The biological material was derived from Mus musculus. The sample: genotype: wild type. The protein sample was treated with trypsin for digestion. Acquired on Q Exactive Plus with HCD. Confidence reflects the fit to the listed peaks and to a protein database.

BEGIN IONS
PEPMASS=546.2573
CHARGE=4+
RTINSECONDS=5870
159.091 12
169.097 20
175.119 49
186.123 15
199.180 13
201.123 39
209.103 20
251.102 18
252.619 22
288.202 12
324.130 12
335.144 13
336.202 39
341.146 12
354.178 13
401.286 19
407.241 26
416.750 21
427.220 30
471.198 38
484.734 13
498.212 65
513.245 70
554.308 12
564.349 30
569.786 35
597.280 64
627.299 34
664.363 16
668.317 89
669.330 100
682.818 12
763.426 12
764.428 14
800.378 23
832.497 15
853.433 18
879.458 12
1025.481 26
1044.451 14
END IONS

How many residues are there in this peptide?
The peptide is 18 residues long.

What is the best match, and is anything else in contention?
VVHAFDMEDLGDK[+57.0215]AVYC[+57.0215]R (90%)

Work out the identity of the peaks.
y1 (175.119), internal HA (209.103), b3 (336.202), b4 (407.241), y6++ (427.220), internal HAFD (471.198), y7++ (484.734), y3 (498.212), y8++ (513.245), b5 (554.308), y9++ (569.786), y4 (597.280), y10++ (627.299), y5 (668.317), b6 (669.330), y11-H2O++ (682.818), b7 (800.378), y6 (853.433), y8 (1025.481), b9 (1044.451)

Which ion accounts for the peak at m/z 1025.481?
Peak m/z 1025.481 -> y8: the last 8 residues (GDKAVYCR), charge 1+.